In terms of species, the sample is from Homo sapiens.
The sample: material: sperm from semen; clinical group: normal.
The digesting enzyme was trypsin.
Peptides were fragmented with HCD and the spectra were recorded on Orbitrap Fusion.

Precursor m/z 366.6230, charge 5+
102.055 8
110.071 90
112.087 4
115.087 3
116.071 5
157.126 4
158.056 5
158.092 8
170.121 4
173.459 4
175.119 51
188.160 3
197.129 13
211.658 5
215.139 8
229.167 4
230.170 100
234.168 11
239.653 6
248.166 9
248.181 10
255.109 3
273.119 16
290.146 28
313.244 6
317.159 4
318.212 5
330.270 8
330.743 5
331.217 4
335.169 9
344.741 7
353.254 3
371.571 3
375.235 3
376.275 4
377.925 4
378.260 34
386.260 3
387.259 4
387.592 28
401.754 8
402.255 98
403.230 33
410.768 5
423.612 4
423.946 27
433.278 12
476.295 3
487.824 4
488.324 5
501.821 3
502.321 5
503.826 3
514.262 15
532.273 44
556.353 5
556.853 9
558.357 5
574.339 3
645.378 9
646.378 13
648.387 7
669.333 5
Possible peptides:
1. [TMT6plex]-TK[TMT6plex]DK[TMT6plex]HEIDR 99%
Modifications: a TMT 6/10/11-plex tag on the N-terminus, a TMT 6/10/11-plex tag on K2 and a TMT 6/10/11-plex tag on K4 | Molecular formula: C71[13C]12H140N19[15N]3O23 | Monoisotopic mass: 1828.0775 Da | Share of listed intensity explained: 65% | Backbone bonds with an ion: 8 of 8 | Precursor neutral mass: 1828.079 Da | Order not fixed by the main ion series: none
What each peak is:
  175.119 y1
  290.146 y2
  403.230 y3
  532.273 y4
  669.333 y5
  335.169 y5(2+)
  331.217 b1
  344.741 b2(2+)
  402.255 b3(2+)
  387.592 b4(3+)
  433.278 b5(3+)
  476.295 b6(3+)
  158.092 y1-NH3
  273.119 y2-NH3
  514.262 y4-H2O
  102.055 imm. E
  110.071 imm. H
  112.087 imm. R-NH3
  230.170 cleaved tag